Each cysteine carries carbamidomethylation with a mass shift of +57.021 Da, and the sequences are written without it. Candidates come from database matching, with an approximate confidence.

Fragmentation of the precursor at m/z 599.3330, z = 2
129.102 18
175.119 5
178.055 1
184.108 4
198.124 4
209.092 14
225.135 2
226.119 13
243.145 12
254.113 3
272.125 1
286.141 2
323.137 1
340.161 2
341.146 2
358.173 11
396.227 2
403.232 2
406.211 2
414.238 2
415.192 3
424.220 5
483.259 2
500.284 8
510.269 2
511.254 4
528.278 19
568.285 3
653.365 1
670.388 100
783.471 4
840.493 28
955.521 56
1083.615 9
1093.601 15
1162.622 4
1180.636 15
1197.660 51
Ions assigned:
175.119 y1
403.232 y3
670.388 y6
783.471 y7
840.493 y8
955.521 y9
1083.615 y10
243.145 b2
358.173 b3
415.192 b4
528.278 b5
653.365 y6-NH3
225.135 b2-H2O
226.119 b2-NH3
340.161 b3-H2O
341.146 b3-NH3
510.269 b5-H2O
511.254 b5-NH3
500.284 a5
1197.660 precursor
286.141 internal DGI
414.238 internal KDGI
Possible sequences:
1) NKDGIPAVVER [99%]
Formula: C51H88N16O17; Calculated mass: 1196.6513 Da; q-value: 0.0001; Species: Escherichia coli; Precursor neutral mass: 1196.651 Da; Residues the ladder does not order: P6-V8, V9-E10

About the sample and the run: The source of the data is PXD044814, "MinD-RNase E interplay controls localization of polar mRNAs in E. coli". The sample under study is from Escherichia coli. The study asks which proteins localize E. coli mRNAs to the cell poles. Polar transcripts tagged with MS2 binding sites, or an untagged binding-site control, were expressed in a minicell-producing strain. Proteins bound to MS2-GFP were pulled down from purified minicells with anti-GFP and identified by LC-MS/MS. Minicells purified and lysed; anti-GFP pull-down of MS2-GFP-bound mRNA-protein complexes; on-bead trypsin digestion, C18 stage tips; nano-UPLC (Easy-nLC1000) 240-min gradient on Q Exactive Plus, HCD; MaxQuant/Perseus analysis. The protein sample was treated with trypsin for digestion. MS instrument: Q Exactive Plus. The peak lists were processed by MaxQuant, which moves fragments of known charge to their 1+ m/z.